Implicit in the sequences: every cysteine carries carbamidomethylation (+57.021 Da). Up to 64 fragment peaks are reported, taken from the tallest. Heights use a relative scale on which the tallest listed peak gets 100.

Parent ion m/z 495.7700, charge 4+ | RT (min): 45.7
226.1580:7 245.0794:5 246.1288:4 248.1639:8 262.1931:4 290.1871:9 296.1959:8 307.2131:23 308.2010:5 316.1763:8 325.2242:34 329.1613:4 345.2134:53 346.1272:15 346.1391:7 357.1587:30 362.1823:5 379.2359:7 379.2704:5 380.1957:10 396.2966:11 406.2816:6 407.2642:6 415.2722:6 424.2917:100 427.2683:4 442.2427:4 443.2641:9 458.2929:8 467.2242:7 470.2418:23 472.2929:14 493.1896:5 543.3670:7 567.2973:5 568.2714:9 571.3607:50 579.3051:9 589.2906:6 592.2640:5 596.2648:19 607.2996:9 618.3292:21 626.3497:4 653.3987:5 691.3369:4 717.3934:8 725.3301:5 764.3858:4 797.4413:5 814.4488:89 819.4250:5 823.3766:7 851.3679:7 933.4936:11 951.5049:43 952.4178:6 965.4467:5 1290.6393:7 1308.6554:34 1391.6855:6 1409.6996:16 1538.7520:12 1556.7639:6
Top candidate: KPVVFTS[+27.9949]EIHPVCLPTK
Confidence: moderate
Other contenders: KPVVFT[+27.9949]SEIHPVCLPTK, very low
Neutral mass: 1979.051 Da
Fragment annotation, assuming the first: 424.2917 (b4), 814.4488 (y7), 345.2134 (y3), 571.3607 (b5), 951.5049 (y8), 1308.6554 (y11), 325.2242 (b3), 357.1587 (PVC internal), 307.2131 (b3-H2O), 470.2418 (PVCL internal), 618.3292 (y5), 1409.6996 (y12), 346.1272 (TS[+27.9949]E internal), 1538.7520 (y13-H2O), 933.4936 (y8-H2O), 396.2966 (a4), 380.1957 (EIH internal), 443.2641 (PVVF internal), 296.1959 (PVV internal), 458.2929 (y4), 248.1639 (y2), 717.3934 (y6), 1290.6393 (y11-H2O), 226.1580 (b2), 543.3670 (a5), 1391.6855 (y12-H2O), 406.2816 (b4-H2O), 1556.7639 (y13), 407.2642 (b4-NH3), 493.1896 (FTS[+27.9949]E internal), 819.4250 (y14-H2O++), 362.1823 (EIH-H2O internal), 308.2010 (b3-NH3), 567.2973 (PVCLP internal)

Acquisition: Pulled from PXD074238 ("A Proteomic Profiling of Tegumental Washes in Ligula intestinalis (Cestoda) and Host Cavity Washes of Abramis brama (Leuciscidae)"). Experimental condition: extract: PBS wash with protease inhibitors. Enzyme: trypsin. Instrument: timsTOF Pro.